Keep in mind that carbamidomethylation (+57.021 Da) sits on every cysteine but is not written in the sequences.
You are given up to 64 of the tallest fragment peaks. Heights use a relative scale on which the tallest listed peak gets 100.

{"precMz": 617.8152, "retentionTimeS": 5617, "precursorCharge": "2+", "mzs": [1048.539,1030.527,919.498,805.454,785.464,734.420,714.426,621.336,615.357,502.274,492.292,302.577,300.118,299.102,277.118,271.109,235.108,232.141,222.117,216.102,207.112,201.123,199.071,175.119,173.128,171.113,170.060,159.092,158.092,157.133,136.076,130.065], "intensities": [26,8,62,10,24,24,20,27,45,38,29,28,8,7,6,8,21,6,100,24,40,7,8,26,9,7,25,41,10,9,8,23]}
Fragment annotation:
- y1 +R, 175.119
- y2 +G, 232.141
- y4 +LF, 492.292
- y5 +E, 621.336
- y6 +L, 734.420
- y7 +A, 805.454
- y8 +N, 919.498
- y9 +E, 1048.539
- y1-NH3, 158.092
- y9-H2O, 1030.527
- imm. W, 159.092
Leading candidate: WENALELFGR, 99%
Elemental formula: C57H83N15O16
Mass error: +1.3 ppm
Explained intensity: 37%
Cleavages seen: 8 of 9
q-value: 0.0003
Protein match: DYW domain-containing protein (KK1_002303, A0A151SMR2)
Precursor neutral mass: 1233.616 Da

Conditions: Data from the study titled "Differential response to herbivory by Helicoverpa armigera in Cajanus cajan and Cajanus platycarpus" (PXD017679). Organism of origin: Cajanus cajan. Recorded for this sample: material: leaf. enzyme=trypsin. The spectra were recorded on Q Exactive HF.